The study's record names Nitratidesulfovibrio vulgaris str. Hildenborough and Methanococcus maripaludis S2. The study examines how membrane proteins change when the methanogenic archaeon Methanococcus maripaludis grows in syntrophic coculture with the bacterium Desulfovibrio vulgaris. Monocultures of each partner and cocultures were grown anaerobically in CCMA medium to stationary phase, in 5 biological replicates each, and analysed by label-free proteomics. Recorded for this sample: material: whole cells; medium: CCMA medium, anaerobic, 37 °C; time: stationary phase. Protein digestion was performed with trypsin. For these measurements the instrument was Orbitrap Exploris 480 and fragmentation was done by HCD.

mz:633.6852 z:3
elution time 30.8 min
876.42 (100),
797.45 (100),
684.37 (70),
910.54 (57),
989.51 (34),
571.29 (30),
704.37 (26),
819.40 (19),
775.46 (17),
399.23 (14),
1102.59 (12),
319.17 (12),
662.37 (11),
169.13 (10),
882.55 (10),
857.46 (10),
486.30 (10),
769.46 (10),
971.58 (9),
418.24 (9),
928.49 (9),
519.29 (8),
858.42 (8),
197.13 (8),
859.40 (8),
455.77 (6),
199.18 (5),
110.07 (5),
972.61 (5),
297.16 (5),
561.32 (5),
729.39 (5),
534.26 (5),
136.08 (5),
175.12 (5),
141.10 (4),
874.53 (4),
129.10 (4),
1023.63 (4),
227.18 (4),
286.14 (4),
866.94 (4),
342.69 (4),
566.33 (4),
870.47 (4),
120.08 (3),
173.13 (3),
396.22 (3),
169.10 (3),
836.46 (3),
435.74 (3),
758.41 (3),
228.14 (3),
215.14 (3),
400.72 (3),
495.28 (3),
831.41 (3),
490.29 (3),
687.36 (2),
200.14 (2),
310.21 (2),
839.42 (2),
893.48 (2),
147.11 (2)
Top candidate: REVADIILLGDANTVGSR
Conf.: very high
PTMs: none; Calculated mass: 1898.0221 Da; Precursor mass error: +6.1 ppm; Share of listed intensity explained: 72%; Bond coverage: 11 of 17; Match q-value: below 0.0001; Protein match: Phosphate acetyltransferase (pta, Q726S7); Neutral mass: 1898.034 Da; Stretches of unproven order: R1-D5, A12-N13, G16-S17
Matched peaks: y1 (175.12); internal-II-CO (199.18); internal-II (227.18); internal-VAD (286.14); y3 (319.17); b6²⁺ (342.69); b7²⁺ (399.23); y4 (418.24); b8²⁺ (455.77); y5 (519.29); b5 (571.29); b6 (684.37); y7 (704.37); a7 (769.46); b7 (797.45); y8 (819.40); y9-NH3 (859.40); y9 (876.42); b8 (910.54); y10 (989.51); b9 (1023.63); y11 (1102.59)